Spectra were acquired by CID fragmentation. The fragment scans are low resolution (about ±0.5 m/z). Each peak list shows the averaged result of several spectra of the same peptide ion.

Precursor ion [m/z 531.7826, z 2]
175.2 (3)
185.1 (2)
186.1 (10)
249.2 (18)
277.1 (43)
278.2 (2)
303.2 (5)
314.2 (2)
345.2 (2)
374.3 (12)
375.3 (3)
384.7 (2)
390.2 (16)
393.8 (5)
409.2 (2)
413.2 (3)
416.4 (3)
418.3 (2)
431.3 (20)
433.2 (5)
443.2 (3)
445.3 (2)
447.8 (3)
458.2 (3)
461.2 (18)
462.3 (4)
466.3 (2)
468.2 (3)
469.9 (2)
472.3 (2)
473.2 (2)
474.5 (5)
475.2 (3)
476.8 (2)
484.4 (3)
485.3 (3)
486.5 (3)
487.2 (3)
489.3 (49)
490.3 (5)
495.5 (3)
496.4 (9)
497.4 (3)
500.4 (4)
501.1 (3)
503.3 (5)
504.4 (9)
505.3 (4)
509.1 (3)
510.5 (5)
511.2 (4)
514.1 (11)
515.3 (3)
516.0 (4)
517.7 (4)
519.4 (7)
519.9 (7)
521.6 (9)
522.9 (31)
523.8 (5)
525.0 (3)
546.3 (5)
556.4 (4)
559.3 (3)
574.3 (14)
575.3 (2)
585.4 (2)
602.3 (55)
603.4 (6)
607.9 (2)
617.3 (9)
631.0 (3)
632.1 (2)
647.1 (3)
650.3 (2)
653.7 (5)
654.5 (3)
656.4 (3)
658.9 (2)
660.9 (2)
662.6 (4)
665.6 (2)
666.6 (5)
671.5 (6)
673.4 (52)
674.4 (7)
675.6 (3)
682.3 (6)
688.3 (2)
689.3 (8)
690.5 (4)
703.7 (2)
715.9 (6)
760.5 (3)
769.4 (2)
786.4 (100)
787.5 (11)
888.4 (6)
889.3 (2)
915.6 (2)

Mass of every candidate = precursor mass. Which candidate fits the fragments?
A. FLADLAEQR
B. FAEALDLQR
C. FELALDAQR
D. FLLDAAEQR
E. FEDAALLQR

The peptide is FELALDAQR (C).

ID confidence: confident
Identified fragments: y2 (303.2); y3 (374.3); y4 (489.3); y5 (602.3); y6 (673.4); y7 (786.4); b2 (277.1); b3 (390.2); b4 (461.2); b5 (574.3); b6 (689.3); b8 (888.4); y7-NH3 (769.4); b4-H2O (443.2); a2 (249.2); p-H2O++ (522.9); y3 13C (375.3); b4 13C (462.3); y4 13C (490.3); b5 13C (575.3); y5 13C (603.4); y6 13C (674.4); y7 13C (787.5); b8 13C (889.3)